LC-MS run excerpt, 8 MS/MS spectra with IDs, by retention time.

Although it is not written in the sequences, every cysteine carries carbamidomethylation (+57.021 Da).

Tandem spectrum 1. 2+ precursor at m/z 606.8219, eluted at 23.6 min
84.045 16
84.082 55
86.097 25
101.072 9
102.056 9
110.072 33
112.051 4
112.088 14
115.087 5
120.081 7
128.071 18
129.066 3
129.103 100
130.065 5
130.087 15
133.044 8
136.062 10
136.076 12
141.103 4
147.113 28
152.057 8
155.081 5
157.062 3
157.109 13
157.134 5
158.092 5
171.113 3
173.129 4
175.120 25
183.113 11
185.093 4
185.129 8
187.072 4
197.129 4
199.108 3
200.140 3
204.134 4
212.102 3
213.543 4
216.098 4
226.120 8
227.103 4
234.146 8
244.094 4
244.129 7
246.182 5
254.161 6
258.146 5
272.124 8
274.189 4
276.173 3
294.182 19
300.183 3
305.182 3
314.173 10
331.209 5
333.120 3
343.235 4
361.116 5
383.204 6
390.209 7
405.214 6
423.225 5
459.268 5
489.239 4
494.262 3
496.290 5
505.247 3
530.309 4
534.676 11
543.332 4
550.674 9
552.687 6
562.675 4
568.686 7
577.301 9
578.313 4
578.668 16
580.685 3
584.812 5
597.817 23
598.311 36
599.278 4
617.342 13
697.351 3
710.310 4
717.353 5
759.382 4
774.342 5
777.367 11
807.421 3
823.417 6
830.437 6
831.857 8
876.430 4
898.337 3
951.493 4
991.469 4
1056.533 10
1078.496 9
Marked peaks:
175.120  y1 +R
390.209  y3 +QS
717.353  y6 +PTE
830.437  y7 +I
1056.533  y9 +PE
254.161  b2 +RP
383.204  b3 +E
496.290  b4 +I
951.493  b8
157.109  y1-H2O
158.092  y1-NH3
597.817  precursor-H2O^2+
598.311  precursor-NH3^2+
84.045  E-H2O immonium
86.097  L/I immonium
101.072  Q immonium
102.056  E immonium
112.088  R-NH3 immonium
ID: RPEIPTEQSR - confident, 99%
Error: +2.8 ppm
Explained intensity: 25%
Species: Homo sapiens

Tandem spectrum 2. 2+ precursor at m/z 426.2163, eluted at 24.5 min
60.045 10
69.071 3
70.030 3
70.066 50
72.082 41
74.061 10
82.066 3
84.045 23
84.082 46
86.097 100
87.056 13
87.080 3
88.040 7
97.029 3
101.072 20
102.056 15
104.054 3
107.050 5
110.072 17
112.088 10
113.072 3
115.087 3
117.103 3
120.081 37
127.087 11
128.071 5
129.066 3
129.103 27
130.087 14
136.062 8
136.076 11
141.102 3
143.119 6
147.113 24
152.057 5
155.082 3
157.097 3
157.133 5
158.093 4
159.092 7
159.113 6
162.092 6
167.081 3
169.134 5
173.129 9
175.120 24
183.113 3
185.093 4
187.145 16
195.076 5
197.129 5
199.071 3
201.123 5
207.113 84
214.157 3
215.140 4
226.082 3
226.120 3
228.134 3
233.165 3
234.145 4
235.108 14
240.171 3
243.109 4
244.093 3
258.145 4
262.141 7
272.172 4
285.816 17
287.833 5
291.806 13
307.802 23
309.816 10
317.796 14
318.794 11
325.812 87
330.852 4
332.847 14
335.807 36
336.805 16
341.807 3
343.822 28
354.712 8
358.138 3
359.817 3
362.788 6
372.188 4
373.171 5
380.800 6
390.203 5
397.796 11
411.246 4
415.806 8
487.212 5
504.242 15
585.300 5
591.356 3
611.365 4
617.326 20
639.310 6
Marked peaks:
147.113  y1 +K
262.141  y2 +D
390.203  y3 +Q
504.242  y4 +N
617.326  y5 +I
235.108  b2 +SF
129.103  y1-H2O
130.087  y1-NH3
372.188  y3-H2O
373.171  y3-NH3
487.212  y4-NH3
60.045  a1
207.113  a2
358.138  int NQD
84.045  Q-NH3 immonium
84.082  K-NH3 immonium
86.097  L/I immonium
87.056  N immonium
88.040  D immonium
101.072  Q immonium
120.081  F immonium
ID: SFINQDK - confident, 98%
Error: -0.5 ppm
Explained intensity: 40%
Species: Homo sapiens

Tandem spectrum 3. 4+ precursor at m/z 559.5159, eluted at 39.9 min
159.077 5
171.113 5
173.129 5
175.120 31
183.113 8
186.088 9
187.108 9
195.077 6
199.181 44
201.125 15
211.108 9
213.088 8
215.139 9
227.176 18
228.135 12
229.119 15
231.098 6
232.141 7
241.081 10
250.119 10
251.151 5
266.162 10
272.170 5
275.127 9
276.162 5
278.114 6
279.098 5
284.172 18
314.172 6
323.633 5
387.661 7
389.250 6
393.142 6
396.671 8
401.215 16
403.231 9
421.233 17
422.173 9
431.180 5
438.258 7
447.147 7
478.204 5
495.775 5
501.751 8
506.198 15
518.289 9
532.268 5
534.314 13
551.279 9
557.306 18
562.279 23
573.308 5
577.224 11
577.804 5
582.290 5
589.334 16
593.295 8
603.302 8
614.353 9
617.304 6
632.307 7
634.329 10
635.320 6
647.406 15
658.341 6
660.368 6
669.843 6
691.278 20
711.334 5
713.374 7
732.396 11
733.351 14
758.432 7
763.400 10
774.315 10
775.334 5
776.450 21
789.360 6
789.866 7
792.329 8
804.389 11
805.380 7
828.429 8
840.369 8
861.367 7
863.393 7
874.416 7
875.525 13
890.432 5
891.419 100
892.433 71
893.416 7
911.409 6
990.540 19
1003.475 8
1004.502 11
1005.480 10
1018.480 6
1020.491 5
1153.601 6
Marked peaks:
284.172  y2 +HK
421.233  y3 +H
534.314  y4 +L
647.406  y5 +L
776.450  y6 +E
875.525  y7 +V
438.258  y7^2+
990.540  y8 +D
495.775  y8^2+
1153.601  y9 +Y
634.329  y10^2+ +N
669.843  y11^2+ +A
713.374  y12^2+ +S
266.162  y2-H2O
758.432  y6-H2O
241.081  b2-H2O
506.198  b4-H2O
691.278  b6-H2O
792.329  b7-H2O
396.671  b7-H2O^2+
231.098  a2
393.142  int NYD
ID: EEQHANTSANYDVELLHHK - confident, 99%
Error: -0.3 ppm
Explained intensity: 22%
Species: Homo sapiens
Likely interfering peptide: ILSATNDLDR (2+), giving y1 175.120, b2 227.176, y3 403.231, y5 632.307, y6 733.351, y7 804.389, y8 891.419, y9 1004.502

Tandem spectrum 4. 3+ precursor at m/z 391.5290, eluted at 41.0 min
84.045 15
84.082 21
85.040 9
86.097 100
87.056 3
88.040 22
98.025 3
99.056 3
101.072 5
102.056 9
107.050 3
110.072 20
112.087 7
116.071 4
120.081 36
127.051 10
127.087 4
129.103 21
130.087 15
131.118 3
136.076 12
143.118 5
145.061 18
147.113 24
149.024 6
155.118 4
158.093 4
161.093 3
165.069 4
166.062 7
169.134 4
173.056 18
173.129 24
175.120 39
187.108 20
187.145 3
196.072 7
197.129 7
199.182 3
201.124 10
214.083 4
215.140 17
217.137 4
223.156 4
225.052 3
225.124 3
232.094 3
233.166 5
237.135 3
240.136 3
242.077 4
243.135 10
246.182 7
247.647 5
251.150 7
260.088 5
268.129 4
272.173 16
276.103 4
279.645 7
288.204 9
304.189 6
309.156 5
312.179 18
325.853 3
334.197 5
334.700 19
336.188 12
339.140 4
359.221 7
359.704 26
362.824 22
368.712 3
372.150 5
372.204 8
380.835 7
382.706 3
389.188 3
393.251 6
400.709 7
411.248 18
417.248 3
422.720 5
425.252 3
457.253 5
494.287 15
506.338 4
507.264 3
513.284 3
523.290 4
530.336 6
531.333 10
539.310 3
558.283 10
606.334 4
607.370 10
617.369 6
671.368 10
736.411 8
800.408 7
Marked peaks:
175.120  y1 +R
312.179  y2 +H
411.248  y3 +V
558.283  y4 +M[+15.9949]
279.645  y4^2+
671.368  y5 +L
336.188  y5^2+
800.408  y6 +E
400.709  y6^2+
457.253  y7^2+ +L
173.056  b2 +DG
260.088  b3 +S
158.093  y1-NH3
494.287  y4-CH4SO
247.647  y4-CH4SO^2+
607.370  y5-CH4SO
304.189  y5-CH4SO^2+
736.411  y6-CH4SO
368.712  y6-CH4SO^2+
425.252  y7-CH4SO^2+
242.077  b3-H2O
88.040  a1
145.061  a2
232.094  a3
84.045  E-H2O immonium
86.097  L/I immonium
102.056  E immonium
110.072  H immonium
112.087  R-NH3 immonium
ID: DGSLELM[+15.9949]VHR - confident, 99%
Error: -0.3 ppm
Explained intensity: 42%
Species: Homo sapiens

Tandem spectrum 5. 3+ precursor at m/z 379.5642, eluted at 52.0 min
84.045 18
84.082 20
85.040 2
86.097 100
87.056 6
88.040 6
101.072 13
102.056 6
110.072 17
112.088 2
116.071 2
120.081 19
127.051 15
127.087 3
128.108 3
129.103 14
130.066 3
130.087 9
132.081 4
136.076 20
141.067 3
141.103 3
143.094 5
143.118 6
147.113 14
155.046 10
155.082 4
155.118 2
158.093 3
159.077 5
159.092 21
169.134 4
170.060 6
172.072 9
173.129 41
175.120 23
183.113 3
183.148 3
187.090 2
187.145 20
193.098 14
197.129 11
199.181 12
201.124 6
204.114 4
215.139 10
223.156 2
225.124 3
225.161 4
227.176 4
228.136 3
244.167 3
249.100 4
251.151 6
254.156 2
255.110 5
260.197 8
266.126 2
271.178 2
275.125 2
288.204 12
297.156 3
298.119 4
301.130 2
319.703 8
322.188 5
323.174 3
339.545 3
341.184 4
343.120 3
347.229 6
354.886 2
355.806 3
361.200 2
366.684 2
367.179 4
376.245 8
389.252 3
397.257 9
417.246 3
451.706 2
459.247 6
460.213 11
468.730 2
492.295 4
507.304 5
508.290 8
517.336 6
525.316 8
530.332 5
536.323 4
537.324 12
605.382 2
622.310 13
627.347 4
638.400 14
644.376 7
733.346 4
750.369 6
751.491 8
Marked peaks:
147.113  y1 +K
260.197  y2 +L
397.257  y3 +H
525.316  y4 +Q
638.400  y5 +L
319.703  y5^2+
751.491  y6 +L
376.245  y6^2+
172.072  b2 +GN
129.103  y1-H2O
130.087  y1-NH3
507.304  y4-H2O
508.290  y4-NH3
155.046  b2-NH3
255.110  b3-H2O
492.295  int LLQH
84.045  Q-NH3 immonium
84.082  K-NH3 immonium
86.097  L/I immonium
87.056  N immonium
101.072  Q immonium
110.072  H immonium
ID: GNTLLLQHLK - confident, 99%
Error: -0.5 ppm
Explained intensity: 39%
Species: Homo sapiens

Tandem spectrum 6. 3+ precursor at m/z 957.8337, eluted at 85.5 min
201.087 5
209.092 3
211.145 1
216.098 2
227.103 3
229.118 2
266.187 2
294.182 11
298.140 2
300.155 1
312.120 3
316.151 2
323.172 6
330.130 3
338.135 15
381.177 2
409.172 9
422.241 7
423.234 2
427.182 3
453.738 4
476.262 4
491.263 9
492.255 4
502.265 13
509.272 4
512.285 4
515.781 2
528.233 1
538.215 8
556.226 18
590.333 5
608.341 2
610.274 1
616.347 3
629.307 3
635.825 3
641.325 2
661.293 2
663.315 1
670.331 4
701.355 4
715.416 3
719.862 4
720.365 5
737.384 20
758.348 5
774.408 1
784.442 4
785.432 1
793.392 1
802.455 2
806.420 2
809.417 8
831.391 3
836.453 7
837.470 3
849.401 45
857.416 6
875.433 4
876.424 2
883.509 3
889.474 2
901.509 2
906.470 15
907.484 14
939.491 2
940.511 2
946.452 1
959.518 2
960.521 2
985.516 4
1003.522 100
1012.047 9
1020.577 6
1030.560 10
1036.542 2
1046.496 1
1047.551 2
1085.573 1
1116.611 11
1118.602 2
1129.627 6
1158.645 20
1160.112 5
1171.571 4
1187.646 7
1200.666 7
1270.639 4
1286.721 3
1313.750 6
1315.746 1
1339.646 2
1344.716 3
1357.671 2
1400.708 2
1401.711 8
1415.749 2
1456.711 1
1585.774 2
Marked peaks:
512.285  y4
641.325  y5 +E
809.417  y7 +PA
906.470  y8 +P
453.738  y8^2+
1003.522  y9 +P
502.265  y9^2+
1116.611  y10 +L
1187.646  y11 +A
1286.721  y12 +V
1415.749  y13 +E
1012.047  y19^2+
1158.645  y22^2+ +PPV
227.103  b2 +EP
427.182  b4 +EA
556.226  b5 +E
849.401  b8 +PPV
946.452  b9 +P
1171.571  b11 +PQ
1270.639  b12 +V
1357.671  b13 +S
1585.774  b15 +VE
985.516  y9-H2O
209.092  b2-H2O
338.135  b3-H2O
409.172  b4-H2O
538.215  b5-H2O
831.391  b8-H2O
1339.646  b13-H2O
528.233  a5
201.087  int EA
211.145  int LP
229.118  int VE
294.182  int PPV
298.140  int PEA
300.155  int EVA
312.120  int EAE-H2O
316.151  int SVE
323.172  int PPQ
330.130  int EAE
422.241  int VPPQ
509.272  int PPQVS
608.341  int PPQVSV
616.347  int PPVPPQ
629.307  int PPPAEH
661.293  int PPAEHE
663.315  int PAEHEV
ID: EPEAEPPVPPQVSVEVALPPPAEHEVK - confident, 99%
Error: +3.2 ppm
Explained intensity: 65%
Species: Homo sapiens

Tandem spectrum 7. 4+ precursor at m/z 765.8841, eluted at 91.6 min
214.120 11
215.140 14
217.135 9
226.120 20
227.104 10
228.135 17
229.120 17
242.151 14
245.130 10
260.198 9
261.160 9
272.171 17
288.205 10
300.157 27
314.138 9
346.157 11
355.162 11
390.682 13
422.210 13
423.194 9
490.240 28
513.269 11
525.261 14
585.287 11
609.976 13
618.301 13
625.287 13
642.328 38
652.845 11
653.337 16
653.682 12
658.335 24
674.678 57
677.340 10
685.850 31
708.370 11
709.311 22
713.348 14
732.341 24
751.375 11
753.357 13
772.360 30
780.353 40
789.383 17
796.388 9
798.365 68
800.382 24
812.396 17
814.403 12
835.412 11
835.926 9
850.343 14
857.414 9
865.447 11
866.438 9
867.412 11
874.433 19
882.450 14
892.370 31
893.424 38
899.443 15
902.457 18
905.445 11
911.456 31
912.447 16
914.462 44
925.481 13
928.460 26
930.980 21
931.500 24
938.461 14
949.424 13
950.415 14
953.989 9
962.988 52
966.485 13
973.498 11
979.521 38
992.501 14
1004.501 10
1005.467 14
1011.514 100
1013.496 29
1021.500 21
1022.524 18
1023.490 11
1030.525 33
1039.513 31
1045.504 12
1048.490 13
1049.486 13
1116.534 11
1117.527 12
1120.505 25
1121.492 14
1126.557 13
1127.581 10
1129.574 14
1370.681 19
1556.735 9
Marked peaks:
422.210  y3 +M[+15.9949]QK
658.335  y5 +HV
789.383  y6 +M
902.457  y7 +L
973.498  y8 +A
1030.525  y9 +G
914.462  y17^2+
609.976  y17^3+
962.988  y18^2+ +P
642.328  y18^3+
1011.514  y19^2+ +P
674.678  y19^3+
798.365  b9
911.456  b10 +L
1039.513  b11 +Q
772.360  y6-NH3
1013.496  y9-NH3
857.414  y16-NH3^2+
905.445  y17-H2O^2+
953.989  y18-H2O^2+
979.521  y19-CH4SO^2+
709.311  b8-H2O
780.353  b9-H2O
1021.500  b11-H2O
228.135  a3
226.120  int QP
227.104  int PE
242.151  int LQ
245.130  int LM
300.157  int EGL
314.138  int PES
355.162  int GAPE
585.287  int PESSAL
ID: TPGAPESSALQPPPQSSEGLVGALMHVM[+15.9949]QK - probable, 90%
Error: +0.6 ppm
Explained intensity: 47%
Species: Homo sapiens
Likely interfering peptide: ITSLTEVVCGLDLCNQGNSGR (3+), giving b2 215.140, y5 490.240, y6 618.301, y7 732.341, y8 892.370

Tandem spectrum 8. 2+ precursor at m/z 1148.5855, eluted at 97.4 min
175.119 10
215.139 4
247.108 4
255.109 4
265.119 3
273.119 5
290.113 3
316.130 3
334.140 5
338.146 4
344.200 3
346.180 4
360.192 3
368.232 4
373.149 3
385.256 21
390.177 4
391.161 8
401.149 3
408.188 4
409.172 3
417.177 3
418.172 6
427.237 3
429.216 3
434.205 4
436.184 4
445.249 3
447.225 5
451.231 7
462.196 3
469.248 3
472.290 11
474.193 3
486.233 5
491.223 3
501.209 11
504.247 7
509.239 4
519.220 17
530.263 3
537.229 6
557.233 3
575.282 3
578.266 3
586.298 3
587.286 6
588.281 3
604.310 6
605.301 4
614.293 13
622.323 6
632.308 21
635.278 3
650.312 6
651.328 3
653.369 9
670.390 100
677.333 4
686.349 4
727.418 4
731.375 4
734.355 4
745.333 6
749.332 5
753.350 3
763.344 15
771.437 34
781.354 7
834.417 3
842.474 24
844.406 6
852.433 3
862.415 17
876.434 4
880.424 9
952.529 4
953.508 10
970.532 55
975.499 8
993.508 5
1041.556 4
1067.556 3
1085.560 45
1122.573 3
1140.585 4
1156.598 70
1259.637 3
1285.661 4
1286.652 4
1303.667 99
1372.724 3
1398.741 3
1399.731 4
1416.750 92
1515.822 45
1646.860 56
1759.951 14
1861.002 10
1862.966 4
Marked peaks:
175.119  y1 +R
385.256  y3 +PI
472.290  y4 +S
670.390  y6 +PT
771.437  y7 +T
842.474  y8 +A
970.532  y9 +Q
1085.560  y10 +D
1156.598  y11 +A
1303.667  y12 +F
1416.750  y13 +L
1515.822  y14 +V
1646.860  y15 +M
1759.951  y16 +I
1861.002  y17 +T
273.119  b4
436.184  b5 +Y
537.229  b6 +T
650.312  b7 +I
781.354  b8 +M
880.424  b9 +V
993.508  b10 +L
1140.585  b11 +F
368.232  y3-NH3
653.369  y6-NH3
952.529  y9-H2O
953.508  y9-NH3
1067.556  y10-H2O
1285.661  y12-H2O
1398.741  y13-H2O
1399.731  y13-NH3
255.109  b4-H2O
418.172  b5-H2O
519.220  b6-H2O
632.308  b7-H2O
763.344  b8-H2O
862.415  b9-H2O
975.499  b10-H2O
1122.573  b11-H2O
408.188  a5
509.239  a6
622.323  a7
852.433  a9
215.139  int TI
247.108  int YT-H2O
265.119  int YT
334.140  int FAD
344.200  int IMV
346.180  int TIM
409.172  int GSYT
445.249  int TIMV
447.225  int LFAD
462.196  int FADQ
ID: GAGSYTIMVLFADQATPTSPIR - confident, 99%
Error: -0.2 ppm
Explained intensity: 82%
Species: Homo sapiens

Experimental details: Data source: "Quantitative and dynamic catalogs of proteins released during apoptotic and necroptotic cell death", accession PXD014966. The sample is from Homo sapiens. The sample: time: 7 h; method: label-free. Peptides were generated by digestion with trypsin. MS/MS fragmentation: HCD.